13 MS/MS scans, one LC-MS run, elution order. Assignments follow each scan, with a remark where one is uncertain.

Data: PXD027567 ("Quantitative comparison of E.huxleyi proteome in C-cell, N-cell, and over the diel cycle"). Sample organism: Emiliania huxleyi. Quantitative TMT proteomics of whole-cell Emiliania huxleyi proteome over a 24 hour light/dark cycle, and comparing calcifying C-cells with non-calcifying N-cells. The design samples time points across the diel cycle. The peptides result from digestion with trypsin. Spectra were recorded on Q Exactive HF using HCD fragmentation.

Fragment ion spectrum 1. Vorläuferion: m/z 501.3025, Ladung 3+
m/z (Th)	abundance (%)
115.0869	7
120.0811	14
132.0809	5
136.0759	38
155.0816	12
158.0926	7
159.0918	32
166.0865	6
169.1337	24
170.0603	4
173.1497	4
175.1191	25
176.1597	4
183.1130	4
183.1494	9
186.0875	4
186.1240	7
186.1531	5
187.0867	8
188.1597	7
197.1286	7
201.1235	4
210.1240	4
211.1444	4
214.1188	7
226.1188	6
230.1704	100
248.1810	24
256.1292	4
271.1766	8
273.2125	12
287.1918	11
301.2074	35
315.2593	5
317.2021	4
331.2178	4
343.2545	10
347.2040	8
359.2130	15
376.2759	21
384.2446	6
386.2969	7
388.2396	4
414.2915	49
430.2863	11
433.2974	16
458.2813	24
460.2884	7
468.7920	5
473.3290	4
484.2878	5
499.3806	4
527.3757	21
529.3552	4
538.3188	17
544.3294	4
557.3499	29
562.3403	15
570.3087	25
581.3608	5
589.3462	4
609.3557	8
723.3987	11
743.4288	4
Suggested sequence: (tmt)-EVVWPVEGK(tmt) at M+1
Estimated confidence: 99%
Elemental formula: C65[13C]8H115N13[15N]2O18 | Bonds covered: 7 of 8
Annotated peaks: whole tag = 230.1704, immonium W = 159.0918, b3 = 557.3499, b2 = 458.2813, y1 = 376.2759, y2 = 433.2974, b1 = 359.2130, y3 = 562.3403, a2 = 430.2863, b4 = 743.4288, a1 = 331.2178, y3-H2O = 544.3294, a3 = 529.3552

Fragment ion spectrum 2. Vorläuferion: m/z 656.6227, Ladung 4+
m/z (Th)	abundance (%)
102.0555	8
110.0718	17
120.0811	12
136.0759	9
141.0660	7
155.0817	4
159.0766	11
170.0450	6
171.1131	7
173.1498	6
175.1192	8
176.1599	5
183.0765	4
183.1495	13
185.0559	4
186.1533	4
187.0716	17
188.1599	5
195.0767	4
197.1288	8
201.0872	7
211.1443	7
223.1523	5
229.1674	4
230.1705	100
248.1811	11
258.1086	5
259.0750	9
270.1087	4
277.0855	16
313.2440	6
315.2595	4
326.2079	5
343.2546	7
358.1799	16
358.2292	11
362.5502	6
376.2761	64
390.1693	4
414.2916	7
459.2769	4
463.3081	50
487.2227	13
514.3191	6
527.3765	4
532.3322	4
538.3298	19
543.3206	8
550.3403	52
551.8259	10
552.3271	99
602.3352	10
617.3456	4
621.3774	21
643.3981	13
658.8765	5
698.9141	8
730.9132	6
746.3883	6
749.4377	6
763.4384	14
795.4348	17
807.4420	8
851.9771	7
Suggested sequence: (tmt)-QTGTEK(tmt)PIM(ox)EILGEASSK(tmt) at M+1
Estimated confidence: 95%
Elemental formula: C105[13C]12H199N24[15N]3O37S | Bonds covered: 13 of 17
Annotated peaks: whole tag = 230.1705, b6++ = 552.3271, y1 = 376.2761, y3 = 550.3403, y2 = 463.3081, y4 = 621.3774, b10++ = 795.4348, int(GE) = 187.0716, int(PIM(ox)) = 358.1799, int(M(ox)E) = 277.0855, int(PI-CO) = 183.1495, int(PIM(ox)E) = 487.2227, b1 = 358.2292, int(TG) = 159.0766, int(M(ox)E-H2O) = 259.0750, immonium E = 102.0555, b6-H2O++ = 543.3206, y6 = 807.4420, int(PI) = 211.1443, int(LG) = 171.1131, b11++ = 851.9771, int(TG-H2O) = 141.0660, int(EA) = 201.0872, b9++ = 730.9132, b5 = 746.3883, int(GEA) = 258.1086, y2-H2O++ = 223.1523, y3-H2O = 532.3322, b2 = 459.2769, b4 = 617.3456, int(EA-H2O) = 183.0765, int(IM(ox)E) = 390.1693

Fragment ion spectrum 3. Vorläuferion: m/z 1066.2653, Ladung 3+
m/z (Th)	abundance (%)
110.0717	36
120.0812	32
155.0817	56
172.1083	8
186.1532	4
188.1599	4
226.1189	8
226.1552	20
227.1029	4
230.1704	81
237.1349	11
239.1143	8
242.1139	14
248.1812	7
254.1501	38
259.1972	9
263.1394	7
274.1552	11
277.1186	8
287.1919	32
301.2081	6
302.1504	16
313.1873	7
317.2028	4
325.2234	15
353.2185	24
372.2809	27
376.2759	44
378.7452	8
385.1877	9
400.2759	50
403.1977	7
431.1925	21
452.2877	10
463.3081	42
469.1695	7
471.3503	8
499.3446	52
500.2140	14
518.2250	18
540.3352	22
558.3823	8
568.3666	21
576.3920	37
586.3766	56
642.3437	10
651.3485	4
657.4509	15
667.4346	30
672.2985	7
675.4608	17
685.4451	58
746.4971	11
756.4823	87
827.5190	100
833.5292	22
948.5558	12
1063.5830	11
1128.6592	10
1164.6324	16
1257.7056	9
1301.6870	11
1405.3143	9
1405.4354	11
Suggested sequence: (tmt)-GLVSVAAPGFESPGVVVVHTDDSAVLSK(tmt) at M+1
Estimated confidence: 99%
Elemental formula: C138[13C]8H237N33[15N]2O44 | Bonds covered: 19 of 27
Annotated peaks: b7 = 827.5190, b6 = 756.4823, whole tag = 230.1704, b5 = 685.4451, int(PG) = 155.0817, b4 = 586.3766, b3 = 499.3446, b2 = 400.2759, y1 = 376.2759, y2 = 463.3081, int(PGV) = 254.1501, y3 = 576.3920, immonium H = 110.0717, b1 = 287.1919, immonium F = 120.0812, b5-H2O = 667.4346, a2 = 372.2809, int(PGVV) = 353.2185, y6 = 833.5292, int(PGFE) = 431.1925, b4-H2O = 568.3666, int(PGFES) = 518.2250, y4 = 675.4608, int(PGF) = 302.1504, y9 = 1164.6324, y4-H2O = 657.4509, int(SPG) = 242.1139, y7 = 948.5558, y5 = 746.4971, y8 = 1063.5830, y10 = 1301.6870, int(VH) = 237.1349, int(PGVVV) = 452.2877, b10 = 1128.6592, y10-H2O++ = 642.3437, b11 = 1257.7056, a1 = 259.1972, a3 = 471.3503, int(FE) = 277.1186, int(HT) = 239.1143, int(APG) = 226.1189, y3-H2O = 558.3823, int(HTDD) = 469.1695, y10++ = 651.3485

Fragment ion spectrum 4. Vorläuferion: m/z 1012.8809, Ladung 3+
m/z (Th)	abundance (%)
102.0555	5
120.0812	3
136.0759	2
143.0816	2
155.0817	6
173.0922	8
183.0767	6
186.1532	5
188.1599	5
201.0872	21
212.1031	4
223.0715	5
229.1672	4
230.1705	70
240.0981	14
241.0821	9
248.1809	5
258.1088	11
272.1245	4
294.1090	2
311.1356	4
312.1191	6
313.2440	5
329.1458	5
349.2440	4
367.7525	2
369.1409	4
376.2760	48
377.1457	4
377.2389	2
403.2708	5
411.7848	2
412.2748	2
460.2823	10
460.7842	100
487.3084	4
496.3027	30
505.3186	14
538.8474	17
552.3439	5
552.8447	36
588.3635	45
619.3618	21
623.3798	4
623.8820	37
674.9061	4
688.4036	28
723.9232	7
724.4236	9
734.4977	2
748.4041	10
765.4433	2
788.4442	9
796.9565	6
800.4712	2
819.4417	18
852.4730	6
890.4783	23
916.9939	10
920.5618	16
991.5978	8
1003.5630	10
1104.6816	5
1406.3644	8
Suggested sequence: (tmt)-FK(tmt)ADALAAEAEQEAEIAAENEK(tmt) at M+1
Estimated confidence: 99%
Elemental formula: C124[13C]12H218N29[15N]3O45 | Bonds covered: 20 of 21
Annotated peaks: b4++ = 460.7842, whole tag = 230.1705, y1 = 376.2760, b7++ = 588.3635, b8++ = 623.8820, b6++ = 552.8447, b5++ = 496.3027, b9++ = 688.4036, y6 = 890.4783, y3 = 619.3618, int(AE) = 201.0872, y5 = 819.4417, b4 = 920.5618, int(EQ-H2O) = 240.0981, y2 = 505.3186, int(EQ) = 258.1088, y7 = 1003.5630, b13++ = 916.9939, y4 = 748.4041, b10++ M+1 = 724.4236, b11++ = 788.4442, int(AE-CO) = 173.0922, b5 = 991.5978, b10++ = 723.9232, b12++ = 852.4730, int(AE-H2O) = 183.0767, int(AEQ) = 329.1458, b6 = 1104.6816, b3++ = 403.2708, immonium E = 102.0555, y2-H2O = 487.3084, int(AAE) = 272.1245, a1 = 349.2440, int(AEQ-H2O) = 311.1356, immonium F = 120.0812, b1 = 377.2389, b2 = 734.4977, int(AA) = 143.0816, b2++ = 367.7525

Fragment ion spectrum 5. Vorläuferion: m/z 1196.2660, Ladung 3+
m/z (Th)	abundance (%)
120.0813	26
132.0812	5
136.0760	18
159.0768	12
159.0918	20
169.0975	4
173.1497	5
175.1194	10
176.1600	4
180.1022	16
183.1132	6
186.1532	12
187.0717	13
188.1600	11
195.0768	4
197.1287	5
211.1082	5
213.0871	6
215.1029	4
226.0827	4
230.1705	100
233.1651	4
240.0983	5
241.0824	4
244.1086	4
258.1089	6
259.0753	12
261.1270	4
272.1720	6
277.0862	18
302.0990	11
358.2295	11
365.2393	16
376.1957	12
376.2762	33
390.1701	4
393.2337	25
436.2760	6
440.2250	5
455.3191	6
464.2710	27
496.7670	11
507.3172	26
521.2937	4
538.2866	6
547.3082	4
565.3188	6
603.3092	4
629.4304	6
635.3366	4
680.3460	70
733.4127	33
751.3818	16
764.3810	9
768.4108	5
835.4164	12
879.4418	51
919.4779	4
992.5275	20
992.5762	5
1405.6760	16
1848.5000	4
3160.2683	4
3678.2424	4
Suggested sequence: (tmt)-YATDAQLM(ox)EVDADFITANYGSAFSEK(tmt)PR at M+2
Estimated confidence: 90%
Elemental formula: C153[13C]8H244N36[15N]2O52S | Bonds covered: 11 of 27
Annotated peaks: whole tag = 230.1705, b4 = 680.3460, b6 = 879.4418, b2 = 464.2710, immonium F = 120.0813, b1 = 393.2337, b7 = 992.5275, immonium Y = 136.0760, b5 = 751.3818, a1 = 365.2393, int(DAD) = 302.0990, y1 = 175.1194, y2 = 272.1720, y3 = 629.4304, b3 = 565.3188, a2 = 436.2760, y6 = 992.5762, int(LM(ox)E) = 390.1701, b3-H2O = 547.3082

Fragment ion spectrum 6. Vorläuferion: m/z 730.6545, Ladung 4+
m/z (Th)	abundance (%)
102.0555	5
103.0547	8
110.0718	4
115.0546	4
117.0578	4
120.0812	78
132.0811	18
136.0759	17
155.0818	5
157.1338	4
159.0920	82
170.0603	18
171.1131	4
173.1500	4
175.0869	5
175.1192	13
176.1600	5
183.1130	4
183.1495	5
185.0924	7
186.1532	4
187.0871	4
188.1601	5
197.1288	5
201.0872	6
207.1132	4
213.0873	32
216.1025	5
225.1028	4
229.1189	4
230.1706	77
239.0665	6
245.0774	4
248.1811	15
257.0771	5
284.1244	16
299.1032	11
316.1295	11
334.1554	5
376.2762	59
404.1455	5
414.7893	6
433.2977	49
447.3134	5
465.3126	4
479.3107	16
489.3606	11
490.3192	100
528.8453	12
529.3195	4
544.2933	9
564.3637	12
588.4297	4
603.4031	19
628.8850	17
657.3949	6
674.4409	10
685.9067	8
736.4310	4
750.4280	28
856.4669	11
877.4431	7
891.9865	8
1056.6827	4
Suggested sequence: (tmt)-K(tmt)LQEVAEGGEPDAFWEALGGK(tmt) at M+1
Estimated confidence: 99%
Elemental formula: C124[13C]12H211N28[15N]3O39 | Bonds covered: 15 of 20
Annotated peaks: y3 = 490.3192, immonium W = 159.0920, immonium F = 120.0812, whole tag = 230.1706, y1 = 376.2762, y2 = 433.2977, int(PD) = 213.0873, b10++ = 750.4280, y4 = 603.4031, b7++ = 628.8850, b4++ = 479.3107, int(GEP) = 284.1244, b6++ = 564.3637, b5++ = 528.8453, b12++ = 856.4669, int(WE) = 316.1295, y5 = 674.4409, b13++ = 891.9865, b9++ = 685.9067, int(PD-CO) = 185.0924, b8++ = 657.3949, b3++ = 414.7893, int(AE) = 201.0872, int(FW) = 334.1554, immonium E = 102.0555, int(VA) = 171.1131, b5 = 1056.6827, int(EV) = 229.1189

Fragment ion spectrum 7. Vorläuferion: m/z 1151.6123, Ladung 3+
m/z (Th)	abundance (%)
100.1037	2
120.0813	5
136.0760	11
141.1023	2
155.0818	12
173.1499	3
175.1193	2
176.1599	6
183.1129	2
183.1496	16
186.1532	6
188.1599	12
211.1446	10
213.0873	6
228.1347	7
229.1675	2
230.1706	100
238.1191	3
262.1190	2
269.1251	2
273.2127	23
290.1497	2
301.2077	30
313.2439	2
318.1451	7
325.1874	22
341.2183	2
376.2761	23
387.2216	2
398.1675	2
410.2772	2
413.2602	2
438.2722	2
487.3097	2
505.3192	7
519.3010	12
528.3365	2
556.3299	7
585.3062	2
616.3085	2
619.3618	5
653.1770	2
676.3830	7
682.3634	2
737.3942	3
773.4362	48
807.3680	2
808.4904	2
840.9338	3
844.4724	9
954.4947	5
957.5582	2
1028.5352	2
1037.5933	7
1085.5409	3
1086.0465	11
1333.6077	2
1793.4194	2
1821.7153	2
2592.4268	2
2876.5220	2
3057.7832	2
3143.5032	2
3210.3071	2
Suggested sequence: (tmt)-APSALRPDYYPGYLNFDPLNLAPGNEK(tmt) at M+2
Estimated confidence: 98%
Elemental formula: C154[13C]8H242N36[15N]2O45 | Bonds covered: 15 of 26
Annotated peaks: whole tag = 230.1706, y5 = 773.4362, b1 = 301.2077, y1 = 376.2761, a1 = 273.2127, int(PLN) = 325.1874, int(PL-CO) = 183.1496, b8++ = 519.3010, int(PG) = 155.0818, b17++ M+1 = 1086.0465, immonium Y = 136.0760, int(PL) = 211.1446, y6 = 844.4724, int(LN) = 228.1347, int(YPG) = 318.1451, y4 = 676.3830, b8 = 1037.5933, y2 = 505.3192, b4 = 556.3299, int(PD) = 213.0873, b15++ = 954.4947, y3 = 619.3618, immonium F = 120.0813, b17++ = 1085.5409, b13++ = 840.9338, int(LNL) = 341.2183, int(PLNL) = 438.2722, a4 = 528.3365, y5++ = 387.2216, int(PGNE) = 398.1675, int(NF) = 262.1190, b6-NH3 = 808.4904, b6++ = 413.2602, b10++ = 682.3634, int(PGN) = 269.1251, y2-H2O = 487.3097, y7 = 957.5582

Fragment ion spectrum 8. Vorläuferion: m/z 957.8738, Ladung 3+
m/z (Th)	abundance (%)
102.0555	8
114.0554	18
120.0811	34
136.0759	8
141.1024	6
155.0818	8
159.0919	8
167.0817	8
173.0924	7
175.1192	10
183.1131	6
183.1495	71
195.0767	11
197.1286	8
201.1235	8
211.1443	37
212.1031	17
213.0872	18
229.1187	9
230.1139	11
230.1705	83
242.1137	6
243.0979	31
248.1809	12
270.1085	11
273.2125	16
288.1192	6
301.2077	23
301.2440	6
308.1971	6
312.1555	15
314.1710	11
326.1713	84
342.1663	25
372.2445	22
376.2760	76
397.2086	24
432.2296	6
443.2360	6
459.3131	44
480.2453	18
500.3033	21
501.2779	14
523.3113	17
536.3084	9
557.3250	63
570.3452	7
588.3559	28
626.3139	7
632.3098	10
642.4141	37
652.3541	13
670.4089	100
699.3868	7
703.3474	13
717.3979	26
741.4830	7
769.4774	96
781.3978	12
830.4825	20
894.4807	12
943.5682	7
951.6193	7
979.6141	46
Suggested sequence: (tmt)-AAQGIVPLPLDATQTASLIEEM(ox)K(tmt) at M+1
Estimated confidence: 99%
Elemental formula: C121[13C]8H218N28[15N]2O40S | Bonds covered: 12 of 22
Annotated peaks: b5 = 670.4089, b6 = 769.4774, int(PLD) = 326.1713, whole tag = 230.1705, y1 = 376.2760, b4 = 557.3250, b8 = 979.6141, y2-CH4SO = 459.3131, a5 = 642.4141, y3-CH4SO = 588.3559, y4-CH4SO = 717.3979, int(PLDA) = 397.2086, b1 = 301.2077, b2 = 372.2445, b3 = 500.3033, y5-CH4SO = 830.4825, y2 = 523.3113, a1 = 273.2125, y3 = 652.3541, y4 = 781.3978, y5 = 894.4807, int(DAT-H2O) = 270.1085, int(PLPLD) = 536.3084, immonium E = 102.0555, a8 = 951.6193, y6-CH4SO = 943.5682, a6 = 741.4830, int(PLDATQ) = 626.3139, int(PLP) = 308.1971, int(DAT) = 288.1192

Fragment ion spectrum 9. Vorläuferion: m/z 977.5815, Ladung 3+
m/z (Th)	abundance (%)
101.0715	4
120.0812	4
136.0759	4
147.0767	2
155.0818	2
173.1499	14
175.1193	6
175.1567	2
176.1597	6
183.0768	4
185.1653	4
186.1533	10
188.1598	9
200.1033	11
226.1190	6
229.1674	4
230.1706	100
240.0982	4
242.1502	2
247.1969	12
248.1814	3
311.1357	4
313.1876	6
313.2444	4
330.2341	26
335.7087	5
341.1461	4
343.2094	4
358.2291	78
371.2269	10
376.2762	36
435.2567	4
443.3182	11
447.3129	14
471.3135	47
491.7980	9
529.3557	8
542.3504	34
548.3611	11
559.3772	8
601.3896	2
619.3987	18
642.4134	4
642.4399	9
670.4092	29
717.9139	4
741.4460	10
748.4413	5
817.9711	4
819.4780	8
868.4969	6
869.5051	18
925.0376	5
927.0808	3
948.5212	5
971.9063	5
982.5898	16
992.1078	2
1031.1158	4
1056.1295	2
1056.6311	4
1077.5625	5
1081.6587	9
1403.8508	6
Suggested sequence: (tmt)-QLAQAQLVITSLK(tmt)EEAEATAK(tmt) at M+1
Estimated confidence: 99%
Elemental formula: C121[13C]12H228N29[15N]3O40 | Bonds covered: 19 of 20
Annotated peaks: whole tag = 230.1706, b1 = 358.2291, b2 = 471.3135, y1 = 376.2762, b3 = 542.3504, b4 = 670.4092, a1 = 330.2341, y4 = 619.3987, b6 = 869.5051, b7 = 982.5898, y2 = 447.3129, int(AQ) = 200.1033, a2 = 443.3182, y3 = 548.3611, b5 = 741.4460, b8 = 1081.6587, y6 = 819.4780, int(LAQ) = 313.1876, y12++ = 868.4969, y13++ = 925.0376, y7 = 948.5212, y8 = 1077.5625, y5 = 748.4413, a4 = 642.4134, y11++ = 817.9711, immonium Q = 101.0715, y15++ = 1031.1158, y9++ = 717.9139, b15++ M+1 = 1056.6311, b13++ = 927.0808, b15++ = 1056.1295, y4-H2O = 601.3896, int(QL) = 242.1502

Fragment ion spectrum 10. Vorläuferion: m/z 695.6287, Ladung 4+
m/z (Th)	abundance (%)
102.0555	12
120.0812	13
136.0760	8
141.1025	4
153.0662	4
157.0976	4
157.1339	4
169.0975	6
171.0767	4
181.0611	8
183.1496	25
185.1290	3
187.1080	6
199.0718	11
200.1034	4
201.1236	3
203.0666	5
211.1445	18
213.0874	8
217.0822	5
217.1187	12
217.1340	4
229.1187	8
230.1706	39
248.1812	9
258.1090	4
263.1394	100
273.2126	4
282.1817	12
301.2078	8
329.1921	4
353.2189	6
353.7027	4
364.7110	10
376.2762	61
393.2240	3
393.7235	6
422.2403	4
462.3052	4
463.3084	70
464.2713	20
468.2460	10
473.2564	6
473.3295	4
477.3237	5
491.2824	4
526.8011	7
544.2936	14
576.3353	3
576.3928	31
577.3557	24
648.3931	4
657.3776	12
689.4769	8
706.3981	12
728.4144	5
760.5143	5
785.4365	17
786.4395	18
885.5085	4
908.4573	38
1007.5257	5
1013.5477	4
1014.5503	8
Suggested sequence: (tmt)-AYLESDVESEPLAADAQALLSK(tmt) at M+1
Estimated confidence: 99%
Elemental formula: C117[13C]8H202N26[15N]2O42 | Bonds covered: 11 of 21
Annotated peaks: y2 = 463.3084, y1 = 376.2762, whole tag = 230.1706, b6 = 908.4573, y3 = 576.3928, b3 = 577.3557, b2 = 464.2713, int(PLA) = 282.1817, immonium E = 102.0555, b4 = 706.3981, int(PLAAD) = 468.2460, b1 = 301.2078, immonium Y = 136.0760, y4 = 689.4769, int(PLAA) = 353.2189, y5 = 760.5143, b7 = 1007.5257, int(AAD) = 258.1090, a1 = 273.2126

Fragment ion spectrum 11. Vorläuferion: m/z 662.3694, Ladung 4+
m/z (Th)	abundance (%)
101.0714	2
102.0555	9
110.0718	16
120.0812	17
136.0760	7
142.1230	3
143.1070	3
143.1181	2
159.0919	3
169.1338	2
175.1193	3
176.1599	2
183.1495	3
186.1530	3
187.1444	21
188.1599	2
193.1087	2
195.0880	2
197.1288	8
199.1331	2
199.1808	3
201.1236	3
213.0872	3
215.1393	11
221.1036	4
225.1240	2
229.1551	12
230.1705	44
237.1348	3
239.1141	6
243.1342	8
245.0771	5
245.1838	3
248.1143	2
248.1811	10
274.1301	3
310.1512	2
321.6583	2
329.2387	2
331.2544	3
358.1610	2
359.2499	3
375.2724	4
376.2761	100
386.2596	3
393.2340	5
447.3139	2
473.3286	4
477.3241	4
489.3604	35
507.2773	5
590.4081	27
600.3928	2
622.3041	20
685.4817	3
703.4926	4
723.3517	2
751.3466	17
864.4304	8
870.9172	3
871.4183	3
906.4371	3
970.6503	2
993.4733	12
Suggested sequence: (tmt)-YNDELELEDAVHTALLTLK(tmt) at M+1
Estimated confidence: 99%
Elemental formula: C113[13C]8H195N25[15N]2O38 | Bonds covered: 10 of 18
Annotated peaks: y1 = 376.2761, whole tag = 230.1705, y2 = 489.3604, y3 = 590.4081, int(LT-CO) = 187.1444, b3 = 622.3041, b4 = 751.3466, immonium H = 110.0718, b6 = 993.4733, int(LT) = 215.1393, immonium E = 102.0555, int(EL) = 243.1342, int(LT-H2O) = 197.1288, b5 = 864.4304, immonium Y = 136.0760, int(HT) = 239.1141, b1 = 393.2340, int(DE) = 245.0771, b2 = 507.2773, int(HT-H2O) = 221.1036, y4 = 703.4926, int(VH) = 237.1348, b13-NH3++ = 871.4183, y2++ = 245.1838, b14-H2O++ = 906.4371, b13-H2O++ = 870.9172, y1-NH3 = 359.2499, y4-H2O = 685.4817, int(EL-H2O) = 225.1240, a4 = 723.3517, y7-H2O = 970.6503, int(HTA) = 310.1512, int(DEL) = 358.1610

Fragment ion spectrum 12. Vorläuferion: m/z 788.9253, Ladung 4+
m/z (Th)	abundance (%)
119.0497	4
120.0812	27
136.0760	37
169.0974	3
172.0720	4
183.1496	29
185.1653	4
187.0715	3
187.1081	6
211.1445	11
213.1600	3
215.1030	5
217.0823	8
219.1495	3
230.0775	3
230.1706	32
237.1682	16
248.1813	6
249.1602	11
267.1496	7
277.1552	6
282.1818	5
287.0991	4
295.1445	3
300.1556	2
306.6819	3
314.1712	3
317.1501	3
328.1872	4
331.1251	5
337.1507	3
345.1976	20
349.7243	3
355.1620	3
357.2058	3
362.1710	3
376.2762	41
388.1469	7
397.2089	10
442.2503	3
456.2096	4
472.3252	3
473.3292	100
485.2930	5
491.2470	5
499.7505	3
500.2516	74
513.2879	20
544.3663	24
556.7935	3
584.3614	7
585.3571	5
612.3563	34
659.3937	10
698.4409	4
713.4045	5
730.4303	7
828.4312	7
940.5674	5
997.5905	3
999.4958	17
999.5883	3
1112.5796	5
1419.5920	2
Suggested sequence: (tmt)-DPAVTDNGLYIVDVFFDTPIADAPK(tmt) at M+1
Estimated confidence: 99%
Elemental formula: C140[13C]8H225N29[15N]2O44 | Bonds covered: 14 of 24
Annotated peaks: y2 = 473.3292, y1 = 376.2762, immonium Y = 136.0760, b4 = 612.3563, whole tag = 230.1706, int(PI-CO) = 183.1496, immonium F = 120.0812, y3 = 544.3663, b3 = 513.2879, b1 = 345.1976, b8 = 999.4958, y2++ = 237.1682, int(PI) = 211.1445, int(LY-CO) = 249.1602, int(PIAD) = 397.2089, y4 = 659.3937, int(TD) = 217.0823, int(FF-CO) = 267.1496, a4 = 584.3614, b6 = 828.4312, y5 = 730.4303, int(TDNG) = 388.1469, int(LY) = 277.1552, int(VD-CO) = 187.1081, a3 = 485.2930, b5 = 713.4045, b9 = 1112.5796, int(VD) = 215.1030, y7 = 940.5674, int(YIVD) = 491.2470, int(PIA) = 282.1818, int(TDN) = 331.1251, int(IVD) = 328.1872, int(NG) = 172.0720, int(DNG) = 287.0991, int(IV-CO) = 185.1653, int(PA) = 169.0974, y5-NH3++ = 357.2058, int(VDV) = 314.1712, int(ADAP) = 355.1620, int(AD) = 187.0715, int(IV) = 213.1600, int(DVF) = 362.1710, int(DN) = 230.0775, b2 = 442.2503, int(FF) = 295.1445, int(IAD) = 300.1556

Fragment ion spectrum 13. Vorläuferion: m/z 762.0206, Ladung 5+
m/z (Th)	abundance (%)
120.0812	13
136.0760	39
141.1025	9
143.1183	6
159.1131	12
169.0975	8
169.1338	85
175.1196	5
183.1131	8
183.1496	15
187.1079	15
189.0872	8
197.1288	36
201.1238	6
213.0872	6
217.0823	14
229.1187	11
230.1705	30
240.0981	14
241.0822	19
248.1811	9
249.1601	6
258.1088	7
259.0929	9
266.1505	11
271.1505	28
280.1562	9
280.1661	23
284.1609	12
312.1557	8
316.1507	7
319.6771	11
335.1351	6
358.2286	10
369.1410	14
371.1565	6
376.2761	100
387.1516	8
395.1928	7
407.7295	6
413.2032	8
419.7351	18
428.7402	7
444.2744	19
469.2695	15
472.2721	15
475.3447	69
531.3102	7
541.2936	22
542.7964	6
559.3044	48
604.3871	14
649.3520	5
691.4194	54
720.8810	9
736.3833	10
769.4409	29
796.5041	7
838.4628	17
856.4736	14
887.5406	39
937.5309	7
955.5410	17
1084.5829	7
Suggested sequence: (tmt)-QNSPISVEEQVAIIYAGINGYLDTIPVSEVK(tmt) at M+1
Estimated confidence: 70%
Competing matches: (tmt)-QNSPISVEEQVAIIYAGIN(deam)GYLDTIPVSEVK(tmt) (confidence 20%)
Deamidation and a 13C precursor both add about 1 Da.
Annotated peaks, taking the likeliest candidate: y1 = 376.2761, int(PV-CO) = 169.1338, y2 = 475.3447, y4 = 691.4194, b3 = 559.3044, y6 = 887.5406, immonium Y = 136.0760, int(PV) = 197.1288, whole tag = 230.1705, b5 = 769.4409, b3-H2O = 541.2936, y6++ = 444.2744, int(EE-H2O) = 241.0822, b7 = 955.5410, b6-H2O = 838.4628, b2 = 472.2721, int(SV) = 187.1079, int(EQ-H2O) = 240.0981, y3 = 604.3871, int(DT) = 217.0823, int(EEQ-H2O) = 369.1410, b6 = 856.4736, int(SV-CO) = 159.1131, int(PVS) = 284.1609, int(PVS-H2O) = 266.1505, int(VE) = 229.1187, b1 = 358.2286, int(EE) = 259.0929, int(EEQ) = 387.1516, int(IS-H2O) = 183.1131, int(PVSE) = 413.2032, int(DT-CO) = 189.0872, int(SV-H2O) = 169.0975, int(SVE) = 316.1507, int(EQ) = 258.1088, b7-H2O = 937.5309, a3 = 531.3102, b8 = 1084.5829, int(IS) = 201.1238, int(NGY) = 335.1351